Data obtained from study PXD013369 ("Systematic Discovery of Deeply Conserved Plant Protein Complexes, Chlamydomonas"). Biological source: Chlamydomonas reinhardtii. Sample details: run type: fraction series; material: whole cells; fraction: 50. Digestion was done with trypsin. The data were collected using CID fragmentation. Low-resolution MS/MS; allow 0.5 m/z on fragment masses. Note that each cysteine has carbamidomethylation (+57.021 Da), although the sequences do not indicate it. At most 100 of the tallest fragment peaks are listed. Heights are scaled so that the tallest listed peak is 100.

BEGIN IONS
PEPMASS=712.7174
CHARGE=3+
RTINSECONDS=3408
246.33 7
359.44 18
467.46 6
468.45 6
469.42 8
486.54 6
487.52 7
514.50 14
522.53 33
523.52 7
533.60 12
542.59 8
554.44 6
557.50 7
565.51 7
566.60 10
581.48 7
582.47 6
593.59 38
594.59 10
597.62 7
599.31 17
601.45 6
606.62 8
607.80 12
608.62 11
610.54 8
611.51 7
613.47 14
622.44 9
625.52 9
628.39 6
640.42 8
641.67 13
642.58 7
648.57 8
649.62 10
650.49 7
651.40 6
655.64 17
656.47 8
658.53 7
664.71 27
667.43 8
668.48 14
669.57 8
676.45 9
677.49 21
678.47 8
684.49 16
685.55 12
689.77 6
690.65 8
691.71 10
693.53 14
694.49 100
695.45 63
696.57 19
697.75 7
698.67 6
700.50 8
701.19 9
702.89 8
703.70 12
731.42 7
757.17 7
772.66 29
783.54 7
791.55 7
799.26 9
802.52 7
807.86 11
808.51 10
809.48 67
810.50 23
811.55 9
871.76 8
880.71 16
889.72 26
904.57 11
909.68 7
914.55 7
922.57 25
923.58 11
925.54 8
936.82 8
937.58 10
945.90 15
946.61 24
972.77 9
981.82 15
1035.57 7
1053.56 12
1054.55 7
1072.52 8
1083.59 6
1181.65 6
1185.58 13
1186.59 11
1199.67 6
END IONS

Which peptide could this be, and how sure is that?
TAKPLVDSISAMLTDAYIAR
Estimated confidence: 0.98
Other contenders: n/a

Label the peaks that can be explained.
809.48 (y7) | 593.59 (y5) | 522.53 (y4) | 772.66 (b15++) | 664.71 (b13++) | 889.72 (b17++) | 922.57 (y8) | 810.50 (y7 M+1) | 359.44 (y3) | 655.64 (b13-H2O++ or y18+++) | 880.71 (b17-H2O++) | 981.82 (b19++) | 533.60 (b11-H2O++) | 1053.56 (y9) | 923.58 (y8 M+1) | 904.57 (y8-H2O) | 594.59 (y5 M+1) | 799.26 (b16-H2O++) | 972.77 (b19-H2O++) | 606.62 (y11++) | 610.54 (b6) | 925.54 (b9) | 542.59 (b11++) | 1054.55 (y9 M+1) | 246.33 (y2) | 791.55 (y7-H2O) | 523.52 (y4 M+1)